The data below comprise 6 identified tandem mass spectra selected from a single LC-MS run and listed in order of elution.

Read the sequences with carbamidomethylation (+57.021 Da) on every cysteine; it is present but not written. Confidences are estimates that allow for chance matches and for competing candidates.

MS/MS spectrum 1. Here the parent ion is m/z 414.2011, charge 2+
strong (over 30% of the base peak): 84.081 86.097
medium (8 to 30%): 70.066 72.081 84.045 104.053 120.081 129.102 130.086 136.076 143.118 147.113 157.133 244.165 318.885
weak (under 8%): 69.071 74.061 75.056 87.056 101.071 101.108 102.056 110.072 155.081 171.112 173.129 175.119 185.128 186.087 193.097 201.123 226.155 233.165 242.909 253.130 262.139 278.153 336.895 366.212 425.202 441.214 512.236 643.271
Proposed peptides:
#1 ALMSYDK: 99%
Molecular formula: C36H58N8O12S
Bond coverage: 5 of 6
Fragment ions:
84.081 → immonium K-NH3
86.097 → immonium L/I
101.108 → immonium K
104.053 → immonium M
129.102 → y1-H2O
130.086 → y1-NH3
136.076 → immonium Y
147.113 → y1
157.133 → a2
185.128 → b2
262.139 → y2
425.202 → y3
512.236 → y4
643.271 → y5

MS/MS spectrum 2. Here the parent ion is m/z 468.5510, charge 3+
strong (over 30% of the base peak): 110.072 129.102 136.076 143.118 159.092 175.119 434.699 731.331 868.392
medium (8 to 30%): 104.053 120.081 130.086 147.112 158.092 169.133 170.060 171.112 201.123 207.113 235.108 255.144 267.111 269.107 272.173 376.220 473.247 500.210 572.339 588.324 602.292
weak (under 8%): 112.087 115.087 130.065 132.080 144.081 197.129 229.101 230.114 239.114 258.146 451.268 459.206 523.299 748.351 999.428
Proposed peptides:
#1 GLAYMHEESNPR: 99%
Molecular formula: C59H90N18O20S
Bond coverage: 8 of 11
Fragment ions:
104.053 → immonium M
110.072 → immonium H
112.087 → immonium R-NH3
136.076 → immonium Y
143.118 → a2
158.092 → y1-NH3
171.112 → b2
175.119 → y1
207.113 → AY-CO internal
235.108 → AY internal
239.114 → HE-CO internal
255.144 → y2-NH3
267.111 → HE internal
269.107 → MH internal
272.173 → y2
434.699 → y7²⁺
473.247 → y4
602.292 → y5
731.331 → y6
868.392 → y7
999.428 → y8

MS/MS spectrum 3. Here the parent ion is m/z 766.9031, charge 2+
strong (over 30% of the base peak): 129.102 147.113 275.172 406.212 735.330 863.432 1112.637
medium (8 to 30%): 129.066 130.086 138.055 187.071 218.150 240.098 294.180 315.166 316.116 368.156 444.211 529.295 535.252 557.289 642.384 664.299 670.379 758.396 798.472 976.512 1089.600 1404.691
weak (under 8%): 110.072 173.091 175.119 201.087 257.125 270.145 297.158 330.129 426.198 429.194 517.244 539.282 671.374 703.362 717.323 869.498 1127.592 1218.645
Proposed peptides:
#1 KGEELLKAEEMGAK: 99%
Molecular formula: C65H113N17O23S
Bond coverage: 12 of 13
Protein's organism: Arabidopsis thaliana
Fragment ions:
129.066 → GA internal
129.102 → y1-H2O
130.086 → y1-NH3
147.113 → y1
173.091 → AE-CO internal
187.071 → GE internal
201.087 → AE internal
218.150 → y2
275.172 → y3
297.158 → b3-H2O
315.166 → b3
316.116 → GEE internal
330.129 → AEE internal
406.212 → y4
426.198 → b4-H2O
429.194 → GEEL internal
444.211 → b4
517.244 → y5-H2O
529.295 → a5
535.252 → y5
539.282 → b5-H2O
557.289 → b5
642.384 → a6
664.299 → y6
670.379 → b6
717.323 → y7-H2O
735.330 → y7
758.396 → prec-NH3²⁺
798.472 → b7
863.432 → y8
869.498 → b8
976.512 → y9
1089.600 → y10
1127.592 → b10
1218.645 → y11
1404.691 → y13

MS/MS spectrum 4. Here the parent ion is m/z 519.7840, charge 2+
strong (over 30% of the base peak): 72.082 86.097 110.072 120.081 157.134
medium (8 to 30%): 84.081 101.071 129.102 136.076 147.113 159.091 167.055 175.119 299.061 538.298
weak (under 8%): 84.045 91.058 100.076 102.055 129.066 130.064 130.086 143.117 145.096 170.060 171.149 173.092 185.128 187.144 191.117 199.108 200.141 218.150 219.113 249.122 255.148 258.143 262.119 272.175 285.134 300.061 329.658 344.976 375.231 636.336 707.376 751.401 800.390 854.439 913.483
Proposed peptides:
#1 AIFAFNVEK: 99%
Molecular formula: C50H75N11O13
Bond coverage: 4 of 8
Fragment ions:
72.082 → immonium V
84.045 → immonium E-H2O
84.081 → immonium K-NH3
86.097 → immonium L/I
102.055 → immonium E
120.081 → immonium F
129.102 → y1-H2O
130.086 → y1-NH3
147.113 → y1
157.134 → a2
185.128 → b2
191.117 → FA-CO internal
219.113 → FA internal
258.143 → y2-H2O
262.119 → FN internal
636.336 → y5
707.376 → y6
854.439 → y7

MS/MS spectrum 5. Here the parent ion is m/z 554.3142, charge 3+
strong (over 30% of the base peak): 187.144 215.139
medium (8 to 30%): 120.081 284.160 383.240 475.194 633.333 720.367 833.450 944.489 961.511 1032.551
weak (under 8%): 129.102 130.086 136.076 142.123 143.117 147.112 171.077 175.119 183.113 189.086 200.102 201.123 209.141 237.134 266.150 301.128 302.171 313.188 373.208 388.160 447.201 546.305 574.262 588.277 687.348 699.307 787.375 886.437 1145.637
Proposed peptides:
#1 TLISTLAQLSSYHVK: 98%
Molecular formula: C75H125N19O23
Bond coverage: 10 of 14
Fragment ions:
129.102 → y1-H2O
130.086 → y1-NH3
136.076 → immonium Y
147.112 → y1
171.077 → ST-H2O internal
183.113 → IS-H2O internal
187.144 → a2
189.086 → ST internal
200.102 → AQ internal
201.123 → IS internal
209.141 → HV-CO internal
215.139 → b2
237.134 → HV internal
284.160 → IST-H2O internal
301.128 → YH internal
302.171 → IST internal
313.188 → LAQ internal
373.208 → STLA internal
383.240 → y3
388.160 → SYH internal
475.194 → SSYH internal
546.305 → y4
633.333 → y5
720.367 → y6
833.450 → y7
944.489 → y8-NH3
961.511 → y8
1032.551 → y9
1145.637 → y10

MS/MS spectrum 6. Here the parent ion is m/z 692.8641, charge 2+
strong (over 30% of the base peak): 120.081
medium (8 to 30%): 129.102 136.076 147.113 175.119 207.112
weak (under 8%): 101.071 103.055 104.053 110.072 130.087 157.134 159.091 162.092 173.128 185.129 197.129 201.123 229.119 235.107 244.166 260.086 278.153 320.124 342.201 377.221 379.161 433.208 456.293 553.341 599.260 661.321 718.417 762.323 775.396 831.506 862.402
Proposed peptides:
#1 FSDGFLDLIVMK: 99%
Molecular formula: C65H101N13O18S
Bond coverage: 6 of 11
Fragment ions:
104.053 → immonium M
120.081 → immonium F
129.102 → y1-H2O
130.087 → y1-NH3
147.113 → y1
201.123 → LD-CO internal
207.112 → a2
229.119 → LD internal
235.107 → b2
260.086 → SDG internal
278.153 → y2
320.124 → DGF internal
342.201 → LDL internal
377.221 → y3
433.208 → DGFL internal
718.417 → y6
831.506 → y7

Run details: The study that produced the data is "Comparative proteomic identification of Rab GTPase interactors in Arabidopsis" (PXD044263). Origin (species): Arabidopsis thaliana. The sample: strain: Col-0; material: roots; treatment: naphthyl acetic acid; dose: 5 µM; time: 3 days after treatment (17 days growth); medium: 0.3x Murashige and Skoog, 1% sucrose, liquid; extract: anti-GFP co-immunoprecipitation of crosslinked microsomes. Digestion was done with trypsin. The instrument used was Q Exactive.